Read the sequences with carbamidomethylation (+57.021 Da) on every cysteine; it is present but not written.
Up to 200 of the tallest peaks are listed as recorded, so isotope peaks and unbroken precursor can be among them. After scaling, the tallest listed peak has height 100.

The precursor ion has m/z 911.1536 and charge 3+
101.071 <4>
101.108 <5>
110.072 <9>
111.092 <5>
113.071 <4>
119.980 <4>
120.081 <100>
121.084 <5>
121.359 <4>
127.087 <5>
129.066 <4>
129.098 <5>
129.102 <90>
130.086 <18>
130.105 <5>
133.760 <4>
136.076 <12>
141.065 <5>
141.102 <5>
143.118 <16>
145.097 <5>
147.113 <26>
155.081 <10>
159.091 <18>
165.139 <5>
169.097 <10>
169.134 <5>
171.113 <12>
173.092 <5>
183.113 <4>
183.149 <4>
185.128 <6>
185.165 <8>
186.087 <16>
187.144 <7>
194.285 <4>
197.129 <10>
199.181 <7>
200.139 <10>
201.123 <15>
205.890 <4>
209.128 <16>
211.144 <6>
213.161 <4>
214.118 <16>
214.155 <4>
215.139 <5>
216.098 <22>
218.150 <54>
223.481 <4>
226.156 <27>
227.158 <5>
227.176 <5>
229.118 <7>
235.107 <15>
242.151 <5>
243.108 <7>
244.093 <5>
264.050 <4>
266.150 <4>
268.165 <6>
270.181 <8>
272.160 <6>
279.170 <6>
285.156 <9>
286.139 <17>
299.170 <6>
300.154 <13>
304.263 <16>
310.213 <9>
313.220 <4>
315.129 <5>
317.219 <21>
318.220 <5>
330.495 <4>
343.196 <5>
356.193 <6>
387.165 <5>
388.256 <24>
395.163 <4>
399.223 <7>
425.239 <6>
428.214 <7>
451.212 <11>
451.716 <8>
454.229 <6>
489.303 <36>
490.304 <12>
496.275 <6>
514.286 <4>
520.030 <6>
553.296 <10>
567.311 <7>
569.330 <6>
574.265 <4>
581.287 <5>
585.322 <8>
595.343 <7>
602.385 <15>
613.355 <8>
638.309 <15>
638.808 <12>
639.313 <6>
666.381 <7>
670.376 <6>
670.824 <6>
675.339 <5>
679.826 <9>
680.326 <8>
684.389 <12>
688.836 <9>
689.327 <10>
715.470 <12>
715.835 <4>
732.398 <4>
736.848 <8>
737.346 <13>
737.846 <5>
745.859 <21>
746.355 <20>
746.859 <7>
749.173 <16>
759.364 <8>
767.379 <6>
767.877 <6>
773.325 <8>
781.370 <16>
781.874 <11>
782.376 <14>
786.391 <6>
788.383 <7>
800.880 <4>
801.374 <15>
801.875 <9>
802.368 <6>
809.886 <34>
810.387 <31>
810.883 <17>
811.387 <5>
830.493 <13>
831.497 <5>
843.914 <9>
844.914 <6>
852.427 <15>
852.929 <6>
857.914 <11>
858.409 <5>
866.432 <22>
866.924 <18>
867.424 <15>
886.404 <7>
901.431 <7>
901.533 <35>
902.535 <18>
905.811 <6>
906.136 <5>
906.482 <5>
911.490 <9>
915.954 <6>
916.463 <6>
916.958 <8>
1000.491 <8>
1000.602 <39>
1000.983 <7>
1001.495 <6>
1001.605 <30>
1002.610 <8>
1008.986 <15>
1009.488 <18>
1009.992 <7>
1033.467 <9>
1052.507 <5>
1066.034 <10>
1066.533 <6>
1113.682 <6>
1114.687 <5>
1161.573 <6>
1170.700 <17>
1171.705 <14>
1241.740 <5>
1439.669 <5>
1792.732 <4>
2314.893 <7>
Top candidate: KPGMTRDDLFNTNAGIVADLITAVAK
Posterior probability: 99%
Runners-up: none
PTMs: none | Formula: C119H199N33O38S | Calculated mass: 2730.4375 Da | Precursor mass error: +0.6 ppm | Matched intensity: 70% | Precursor neutral mass: 2730.439 Da
Peak assignments: 147.11 -> y1 +K, 218.15 -> y2 +A, 317.22 -> y3 +V, 388.26 -> y4 +A, 489.30 -> y5 +T, 602.39 -> y6 +I, 715.47 -> y7 +L, 830.49 -> y8 +D, 901.53 -> y9 +A, 1000.60 -> y10 +V, 1113.68 -> y11 +I, 1170.70 -> y12 +G, 1241.74 -> y13 +A, 226.16 -> b2 +KP, 786.39 -> b7, 901.43 -> b8 +D, 451.21 -> b8++, 1161.57 -> b10 +LF, 581.29 -> b10++, 638.31 -> b11++ +N, 688.84 -> b12++ +T, 745.86 -> b13++ +N, 781.37 -> b14++ +A, 809.89 -> b15++ +G, 866.43 -> b16++ +I, 915.95 -> b17++ +V, 1008.99 -> b19++ +AD, 129.10 -> y1-H2O, 130.09 -> y1-NH3, 200.14 -> y2-H2O, 201.12 -> y2-NH3, 209.13 -> b2-NH3, 266.15 -> b3-NH3, 679.83 -> b12-H2O++, 736.85 -> b13-H2O++, 737.35 -> b13-NH3++, 800.88 -> b15-H2O++, 801.37 -> b15-NH3++, 857.91 -> b16-NH3++, 1000.49 -> b19-NH3++, 101.11 -> a1, 101.07 -> internal AG-CO, 127.09 -> internal PG-CO, 129.07 -> internal AG, 143.12 -> internal GI-CO, 145.10 -> internal TA-CO, 155.08 -> internal PG, 171.11 -> internal GI, 173.09 -> internal TA, 185.17 -> internal IV-CO, 186.09 -> internal NA, 187.14 -> internal IT-CO, 197.13 -> internal IT-H2O, 199.18 -> internal LI-CO, 213.16 -> internal IV, 215.14 -> internal IT, 216.10 -> internal NT, 227.18 -> internal LI, 229.12 -> internal DL, 242.15 -> internal AGI, 243.11 -> internal NAG, 270.18 -> internal GIV, 272.16 -> internal TAV, 286.14 -> internal VAD, 300.15 -> internal ADL, 343.20 -> internal TAVA, 356.19 -> internal NAGI, 387.17 -> internal RDD, 399.22 -> internal IVAD, 120.08 -> immonium F, 121.08 -> immonium F M+1, 130.11 -> y1-H2O M+1, 227.16 -> b2 M+1, 318.22 -> y3 M+1, 451.72 -> b8++ M+1, 490.30 -> y5 M+1, 638.81 -> b11++ M+1, 639.31 -> b11++ M+2, 680.33 -> b12-H2O++ M+1, 737.85 -> b13-NH3++ M+1, 746.36 -> b13++ M+1, 746.86 -> b13++ M+2, 781.87 -> b14++ M+1, 782.38 -> b14++ M+2, 801.88 -> b15-NH3++ M+1, 810.39 -> b15++ M+1, 810.88 -> b15++ M+2, 811.39 -> b15++ M+3, 831.50 -> y8 M+1, 858.41 -> b16-NH3++ M+1, 902.54 -> y9 M+1, 916.46 -> b17++ M+1, 916.96 -> b17++ M+2, 1001.61 -> y10 M+1, 1002.61 -> y10 M+2, 1009.49 -> b19++ M+1, 1009.99 -> b19++ M+2, 1114.69 -> y11 M+1, 1171.71 -> y12 M+1

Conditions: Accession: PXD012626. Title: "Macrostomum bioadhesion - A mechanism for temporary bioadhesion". The biological source of the sample is Macrostomum lignano. Sample details: strain: DV1. Protease: trypsin. The instrument was Q Exactive, and the fragmentation method was HCD.